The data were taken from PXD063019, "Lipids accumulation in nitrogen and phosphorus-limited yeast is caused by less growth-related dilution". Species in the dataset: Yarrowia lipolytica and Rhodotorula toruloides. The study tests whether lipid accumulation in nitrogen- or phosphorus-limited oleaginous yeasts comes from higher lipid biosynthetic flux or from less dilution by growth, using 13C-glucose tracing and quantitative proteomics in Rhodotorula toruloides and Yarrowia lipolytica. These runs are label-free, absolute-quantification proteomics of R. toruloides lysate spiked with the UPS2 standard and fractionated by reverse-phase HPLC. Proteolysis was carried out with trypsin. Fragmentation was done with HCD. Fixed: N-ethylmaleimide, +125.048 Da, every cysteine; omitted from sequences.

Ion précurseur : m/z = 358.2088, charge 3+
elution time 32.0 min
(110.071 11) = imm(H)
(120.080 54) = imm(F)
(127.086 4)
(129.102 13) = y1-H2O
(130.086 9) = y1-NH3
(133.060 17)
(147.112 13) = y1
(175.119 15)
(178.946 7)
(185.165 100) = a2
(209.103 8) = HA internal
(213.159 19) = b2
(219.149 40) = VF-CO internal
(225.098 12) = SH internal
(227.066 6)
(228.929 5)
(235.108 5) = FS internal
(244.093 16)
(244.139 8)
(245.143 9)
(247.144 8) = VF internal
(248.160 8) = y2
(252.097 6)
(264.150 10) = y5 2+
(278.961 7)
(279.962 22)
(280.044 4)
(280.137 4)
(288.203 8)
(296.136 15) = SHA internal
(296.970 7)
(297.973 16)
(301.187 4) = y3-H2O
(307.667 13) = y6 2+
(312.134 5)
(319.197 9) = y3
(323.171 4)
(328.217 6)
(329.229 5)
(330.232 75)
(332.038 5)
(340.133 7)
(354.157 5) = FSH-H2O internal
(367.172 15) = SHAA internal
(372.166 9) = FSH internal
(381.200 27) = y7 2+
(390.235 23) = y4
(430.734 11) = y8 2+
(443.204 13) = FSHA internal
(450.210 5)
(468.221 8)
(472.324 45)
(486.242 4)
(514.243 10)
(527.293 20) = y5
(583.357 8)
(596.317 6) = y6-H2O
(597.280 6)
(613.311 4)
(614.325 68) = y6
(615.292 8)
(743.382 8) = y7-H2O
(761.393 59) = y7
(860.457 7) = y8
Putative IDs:
- VIVFSHAATK (almost certain)
Chemical formula: C50H81N13O13
Calculated monoisotopic mass: 1071.6077 Da
Precursor mass error: -2.9 ppm
Intensity explained: 63%
Backbone bonds with an ion: 8 of 9
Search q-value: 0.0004
Stretches of unproven order: V1-I2